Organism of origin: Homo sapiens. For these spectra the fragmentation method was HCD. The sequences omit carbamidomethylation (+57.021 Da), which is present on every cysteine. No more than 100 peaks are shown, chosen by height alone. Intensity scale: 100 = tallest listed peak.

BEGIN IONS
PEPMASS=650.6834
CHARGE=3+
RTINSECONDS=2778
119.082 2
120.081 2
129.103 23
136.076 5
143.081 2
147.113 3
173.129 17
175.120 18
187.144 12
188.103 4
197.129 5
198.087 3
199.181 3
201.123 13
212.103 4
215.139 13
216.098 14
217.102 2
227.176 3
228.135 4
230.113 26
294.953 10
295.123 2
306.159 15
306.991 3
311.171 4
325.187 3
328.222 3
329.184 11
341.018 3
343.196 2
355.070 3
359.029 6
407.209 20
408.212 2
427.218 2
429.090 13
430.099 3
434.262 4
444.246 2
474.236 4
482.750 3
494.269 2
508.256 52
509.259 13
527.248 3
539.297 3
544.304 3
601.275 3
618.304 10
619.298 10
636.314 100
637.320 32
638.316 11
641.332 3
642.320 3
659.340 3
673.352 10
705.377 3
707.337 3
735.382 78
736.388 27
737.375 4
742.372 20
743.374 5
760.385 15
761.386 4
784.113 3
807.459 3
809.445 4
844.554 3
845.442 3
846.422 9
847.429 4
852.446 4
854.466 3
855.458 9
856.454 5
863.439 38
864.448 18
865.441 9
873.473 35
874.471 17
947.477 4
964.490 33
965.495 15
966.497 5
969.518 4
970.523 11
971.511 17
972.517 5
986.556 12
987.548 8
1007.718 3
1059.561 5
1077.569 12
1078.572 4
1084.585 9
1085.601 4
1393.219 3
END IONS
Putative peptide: SLKDNTTLLTQVQTTMR (confident)
Molecular formula: C81H144N24O29S
Error: +1.6 ppm
Backbone bonds with an ion: 13 of 16
Organism: Homo sapiens
Measured neutral mass: 1949.028 Da
Annotation: a2 = 173.129, y1 = 175.120, int TL-CO = 187.144, int NT-CO = 188.103, int TL-H2O = 197.129, int NT-H2O = 198.087, int LL-CO = 199.181, b2 = 201.123, int TQ-H2O = 212.103, int TL = 215.139, int NT = 216.098, int NT M+1 = 217.102, int LL = 227.176, int QV = 228.135, int TQ = 230.113, y2 = 306.159, int TQV-H2O = 311.171, int LTQ-H2O = 325.187, int TLL = 328.222, int TQV = 329.184, int LTQ = 343.196, y3 = 407.209, y3 M+1 = 408.212, b4-NH3 = 427.218, b4 = 444.246, y8-NH3++ = 474.236, y8++ = 482.750, y4 = 508.256, y4 M+1 = 509.259, y9++ = 539.297, b10++ = 544.304, y5-H2O = 618.304, y5-NH3 = 619.298, y5 = 636.314, y5 M+1 = 637.320, b6-H2O = 641.332, b6-NH3 = 642.320, b6 = 659.340, y6 = 735.382, y6 M+1 = 736.388, b7-H2O = 742.372, b7-H2O M+1 = 743.374, b7 = 760.385, b7 M+1 = 761.386, y7-H2O = 845.442, y7-NH3 = 846.422, y7-NH3 M+1 = 847.429, b8-H2O = 855.458, b8-H2O M+1 = 856.454, y7 = 863.439, y7 M+1 = 864.448, b8 = 873.473, b8 M+1 = 874.471, y8-NH3 = 947.477, y8 = 964.490, y8 M+1 = 965.495, y8 M+2 = 966.497, b9-NH3 = 969.518, b9 = 986.556, y9-H2O = 1059.561, y9 = 1077.569, y9 M+1 = 1078.572